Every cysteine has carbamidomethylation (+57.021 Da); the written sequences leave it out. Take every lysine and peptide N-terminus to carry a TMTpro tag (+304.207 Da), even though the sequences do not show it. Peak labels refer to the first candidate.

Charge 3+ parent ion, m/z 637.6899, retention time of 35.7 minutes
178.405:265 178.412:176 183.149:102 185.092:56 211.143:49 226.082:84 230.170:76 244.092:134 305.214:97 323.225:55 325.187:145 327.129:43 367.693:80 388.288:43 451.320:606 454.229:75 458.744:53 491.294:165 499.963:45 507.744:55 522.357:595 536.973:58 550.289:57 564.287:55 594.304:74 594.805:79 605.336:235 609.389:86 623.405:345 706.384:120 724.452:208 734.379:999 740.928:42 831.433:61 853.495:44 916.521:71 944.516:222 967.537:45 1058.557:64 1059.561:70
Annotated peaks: y1 +K = 451.320, y2 +A = 522.357, y3 +T = 623.405, y4 +T = 724.452, y5 +E = 853.495, y6 +N = 967.537, b1 +W = 491.294, b2 +N = 605.336, b3 +E = 734.379, b4 +P = 831.433, b5 +L = 944.516, b6 +N = 1058.557, a3 = 706.384, a5 = 916.521, int. PL-CO = 183.149, int. PL = 211.143, int. NE-H2O = 226.082, int. NE = 244.092, int. PLN = 325.187, int. NEPL = 454.229, cleaved tag = 305.214, b6 M+1 = 1059.561
Peptide candidates:
#1 WNEPLNETTAK (confident)
Mods: only the fixed ones; Elemental formula: C73[13C]14H137N17[15N]4O26; Mass error: +4.4 ppm; Cleavages seen: 10 of 10; Precursor neutral mass: 1910.048 Da; Stretches of unproven order: none

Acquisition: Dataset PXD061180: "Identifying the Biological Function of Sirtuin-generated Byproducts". The biological source of the sample is Homo sapiens. Sample conditions: strain: HCT116; material: cell lysate; extract: soluble fraction after 48-58 °C heat gradient; multiplexed treatments: water control, O-acetyl-ADP-ribose, ADP-ribose, nicotinamide, NAD, AMP (1 mM each). Protease used: trypsin. Fragmentation: HCD; instrument: Orbitrap Fusion Lumos.